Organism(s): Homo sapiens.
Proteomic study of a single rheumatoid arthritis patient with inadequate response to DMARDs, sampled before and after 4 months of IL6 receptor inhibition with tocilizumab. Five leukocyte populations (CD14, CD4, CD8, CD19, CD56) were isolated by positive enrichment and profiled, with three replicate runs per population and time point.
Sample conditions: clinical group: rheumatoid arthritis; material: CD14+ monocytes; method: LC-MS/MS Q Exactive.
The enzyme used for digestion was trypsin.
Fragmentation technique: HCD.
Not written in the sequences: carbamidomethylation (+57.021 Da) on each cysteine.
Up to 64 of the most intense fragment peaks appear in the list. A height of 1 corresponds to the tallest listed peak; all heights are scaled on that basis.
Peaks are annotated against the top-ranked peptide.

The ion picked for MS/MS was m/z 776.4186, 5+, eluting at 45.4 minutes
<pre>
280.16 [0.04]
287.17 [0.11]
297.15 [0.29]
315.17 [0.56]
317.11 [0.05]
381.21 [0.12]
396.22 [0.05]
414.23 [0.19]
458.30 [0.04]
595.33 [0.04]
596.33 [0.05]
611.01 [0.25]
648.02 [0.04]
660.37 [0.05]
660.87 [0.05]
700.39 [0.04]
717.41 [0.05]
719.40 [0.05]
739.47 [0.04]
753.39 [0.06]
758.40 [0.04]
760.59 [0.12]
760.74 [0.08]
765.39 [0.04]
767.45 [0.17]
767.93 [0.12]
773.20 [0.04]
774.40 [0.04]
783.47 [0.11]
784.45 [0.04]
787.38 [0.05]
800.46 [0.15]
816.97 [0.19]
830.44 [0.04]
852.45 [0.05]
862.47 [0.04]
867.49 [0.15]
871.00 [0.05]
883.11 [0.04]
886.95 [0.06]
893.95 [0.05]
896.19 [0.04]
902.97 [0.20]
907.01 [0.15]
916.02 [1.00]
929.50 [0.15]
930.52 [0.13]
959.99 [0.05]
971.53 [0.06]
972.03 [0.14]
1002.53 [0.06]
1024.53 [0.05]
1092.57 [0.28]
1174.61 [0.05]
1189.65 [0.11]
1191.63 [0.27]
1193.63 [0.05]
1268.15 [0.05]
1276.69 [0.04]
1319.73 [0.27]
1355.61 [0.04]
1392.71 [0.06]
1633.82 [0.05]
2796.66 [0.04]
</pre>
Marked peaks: y4 458.30, y7 +GER 800.46, y8 +E 929.50, y9 +Y 1092.57, y10 +V 1191.63, y10 2+ 596.33, y11 +K 1319.73, y11 2+ 660.37, y14 2+ +VTI 816.97, y15 2+ +T 867.49, y16 2+ +P 916.02, y16 3+ 611.01, b3 +NTV 315.17, b4 +V 414.23, b17 2+ 902.97, b18 2+ +N 959.99, y10-NH3 1174.61, y16-H2O 2+ 907.01, y17-NH3 2+ 971.53, b3-H2O 297.15, b4-H2O 396.22, b17-H2O 2+ 893.95, a3 287.17, int(SDN) 317.11, y11 2+ 13C 660.87, y17-NH3 2+ 13C 972.03
Putative peptide: NTVVPTKKSQIFSTASDNQPTVTIKVYEGERPLTK selected as M+1 - 0.50; NTVVPTKKSQIFSTASDNQ(deam)PTVTIKVYEGERPLTK - 0.30; NTVVPTKKSQIFSTASDN(deam)QPTVTIKVYEGERPLTK - 0.10
Source protein: Endoplasmic reticulum chaperone BiP (HSPA5, P11021); Protein positions: 440-474; Organism: Homo sapiens